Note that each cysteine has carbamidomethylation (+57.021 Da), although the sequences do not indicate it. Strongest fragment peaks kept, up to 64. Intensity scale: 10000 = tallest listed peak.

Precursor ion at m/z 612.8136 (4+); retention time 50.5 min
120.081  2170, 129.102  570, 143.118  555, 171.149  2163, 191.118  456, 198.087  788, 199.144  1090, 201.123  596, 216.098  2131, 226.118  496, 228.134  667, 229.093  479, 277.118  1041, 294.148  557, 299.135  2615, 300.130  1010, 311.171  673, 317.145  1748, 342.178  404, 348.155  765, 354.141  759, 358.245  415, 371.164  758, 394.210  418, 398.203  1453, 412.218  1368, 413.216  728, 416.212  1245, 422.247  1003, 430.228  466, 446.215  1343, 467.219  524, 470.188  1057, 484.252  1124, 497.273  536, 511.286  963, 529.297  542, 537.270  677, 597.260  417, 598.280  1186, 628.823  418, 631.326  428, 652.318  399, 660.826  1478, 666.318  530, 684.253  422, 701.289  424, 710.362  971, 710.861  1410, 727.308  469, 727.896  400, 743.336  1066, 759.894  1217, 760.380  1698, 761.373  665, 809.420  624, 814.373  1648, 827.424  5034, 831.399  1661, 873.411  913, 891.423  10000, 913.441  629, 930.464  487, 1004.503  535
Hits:
1) INNAAFEAVVVTNTIPQEDKM[+15.9949]K [0.99]
Mods: oxidation on M21
Theoretical neutral mass: 2447.2366 Da
Error: -4.6 ppm
Bond coverage: 15 of 21
Protein's organism: Homo sapiens
Measured neutral mass: 2447.225 Da
Peaks accounted for: 294.148 = y2; 422.247 = y3; 537.270 = y4; 666.318 = y5; 891.423 = y7; 446.215 = y7²⁺; 1004.503 = y8; 660.826 = y11²⁺; 710.362 = y12²⁺; 759.894 = y13²⁺; 809.420 = y14²⁺; 228.134 = b2; 342.178 = b3; 413.216 = b4; 484.252 = b5; 631.326 = b6; 831.399 = b8; 930.464 = b9; 129.102 = y1-H2O; 277.118 = y2-NH3; 358.245 = y3-CH4SO; 827.424 = y7-CH4SO; 873.411 = y7-H2O; 628.823 = y11-CH4SO²⁺; 652.318 = y11-NH3²⁺; 727.896 = y13-CH4SO²⁺; 467.219 = b5-NH3; 743.336 = b7-NH3; 814.373 = b8-NH3; 913.441 = b9-NH3; 171.149 = internal-VV-CO; 198.087 = internal-TN-H2O; 199.144 = internal-VV; 201.123 = internal-VT; 216.098 = internal-TN; 226.118 = internal-PQ; 229.093 = internal-NN; 299.135 = internal-TNT-H2O; 300.130 = internal-NNA; 317.145 = internal-TNT; 348.155 = internal-AFE; 416.212 = internal-VTNT; 430.228 = internal-TNTI; 470.188 = internal-PQED; 598.280 = internal-PQEDK; 120.081 = imm. F; 710.861 = y12²⁺+i

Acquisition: The sample material stems from Homo sapiens. The proteins were cleaved with trypsin. The data were collected using HCD fragmentation.